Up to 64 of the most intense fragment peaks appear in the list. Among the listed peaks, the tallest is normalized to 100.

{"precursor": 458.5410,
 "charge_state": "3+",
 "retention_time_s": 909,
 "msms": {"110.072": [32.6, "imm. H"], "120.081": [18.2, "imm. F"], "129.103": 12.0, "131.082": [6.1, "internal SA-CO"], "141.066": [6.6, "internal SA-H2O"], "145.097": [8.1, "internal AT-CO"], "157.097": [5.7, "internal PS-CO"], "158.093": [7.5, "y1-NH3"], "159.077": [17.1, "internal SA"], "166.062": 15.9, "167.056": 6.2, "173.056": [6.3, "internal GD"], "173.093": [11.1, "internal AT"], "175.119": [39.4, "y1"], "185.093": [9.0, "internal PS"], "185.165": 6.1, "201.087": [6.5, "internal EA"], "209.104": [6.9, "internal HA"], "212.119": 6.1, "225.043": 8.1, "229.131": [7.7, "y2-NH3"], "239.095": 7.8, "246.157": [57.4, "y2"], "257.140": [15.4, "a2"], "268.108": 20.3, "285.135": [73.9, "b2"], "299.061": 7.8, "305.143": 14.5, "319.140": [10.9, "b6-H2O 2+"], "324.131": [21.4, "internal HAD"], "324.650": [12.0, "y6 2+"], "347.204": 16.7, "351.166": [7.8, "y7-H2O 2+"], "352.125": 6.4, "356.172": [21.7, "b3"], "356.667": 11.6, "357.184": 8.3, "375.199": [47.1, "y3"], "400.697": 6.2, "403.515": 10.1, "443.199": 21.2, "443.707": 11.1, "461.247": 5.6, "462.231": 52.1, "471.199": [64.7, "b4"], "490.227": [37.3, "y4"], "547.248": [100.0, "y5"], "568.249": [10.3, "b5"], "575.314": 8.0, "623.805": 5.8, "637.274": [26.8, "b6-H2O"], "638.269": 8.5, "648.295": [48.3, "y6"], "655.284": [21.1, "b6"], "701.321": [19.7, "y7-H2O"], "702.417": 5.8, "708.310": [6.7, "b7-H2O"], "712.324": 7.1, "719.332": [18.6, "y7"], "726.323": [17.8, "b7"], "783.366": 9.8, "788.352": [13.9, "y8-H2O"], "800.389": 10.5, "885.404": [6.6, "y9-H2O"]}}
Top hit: FHADPSATGDEAR (99%)
Elemental formula: C57H84N18O22
Theoretical neutral mass: 1372.6008 Da
Bonds covered: 11 of 12
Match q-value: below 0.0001
Precursor neutral mass: 1372.601 Da
Order not shown by the fragments: F1-H2

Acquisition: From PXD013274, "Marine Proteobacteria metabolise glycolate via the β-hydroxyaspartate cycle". Material from Paracoccus denitrificans PD1222 was analysed. Conditions of this sample: strain: PD1222; material: cells; time: mid-exponential phase; extract: SDS lysate, tryptic peptides (SP3). Proteolysis: trypsin. Spectra were acquired on Q Exactive.